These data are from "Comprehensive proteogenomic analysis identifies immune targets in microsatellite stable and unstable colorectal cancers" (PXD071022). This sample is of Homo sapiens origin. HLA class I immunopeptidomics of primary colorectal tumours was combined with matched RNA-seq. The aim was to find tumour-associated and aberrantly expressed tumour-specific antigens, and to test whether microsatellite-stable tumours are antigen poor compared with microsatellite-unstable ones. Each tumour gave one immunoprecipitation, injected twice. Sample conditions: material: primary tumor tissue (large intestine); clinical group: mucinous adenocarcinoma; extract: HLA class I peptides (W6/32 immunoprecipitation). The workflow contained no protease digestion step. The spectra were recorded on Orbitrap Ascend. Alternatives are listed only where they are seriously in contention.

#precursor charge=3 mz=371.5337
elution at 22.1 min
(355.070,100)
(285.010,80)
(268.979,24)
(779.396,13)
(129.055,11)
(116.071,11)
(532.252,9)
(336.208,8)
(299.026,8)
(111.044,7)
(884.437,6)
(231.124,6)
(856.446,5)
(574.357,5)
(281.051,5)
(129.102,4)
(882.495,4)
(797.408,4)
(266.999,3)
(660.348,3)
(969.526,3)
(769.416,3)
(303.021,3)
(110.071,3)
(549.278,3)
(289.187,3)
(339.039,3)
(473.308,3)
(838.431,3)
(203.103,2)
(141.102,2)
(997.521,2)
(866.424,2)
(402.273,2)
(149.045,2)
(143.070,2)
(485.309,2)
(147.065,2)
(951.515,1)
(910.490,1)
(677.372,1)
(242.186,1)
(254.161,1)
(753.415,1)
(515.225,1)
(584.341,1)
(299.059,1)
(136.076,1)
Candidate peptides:
1. RPYDKHISP (90%)
Mods: none
Elemental formula: C50H77N15O14
Error: +1.6 ppm
Matched intensity: 17%
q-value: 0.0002
Precursor neutral mass: 1111.579 Da
Order taken from the database: R1-P2, Y3-D4
Fragment assignments:
  110.07 immonium H
  116.07 y1
  136.08 immonium Y
  203.10 y2
  254.16 b2
  515.23 b4-NH3
  532.25 b4
  660.35 b5
  769.42 a6
  779.40 b6-H2O
  797.41 b6
  882.50 a7
  910.49 b7
  969.53 a8
  997.52 b8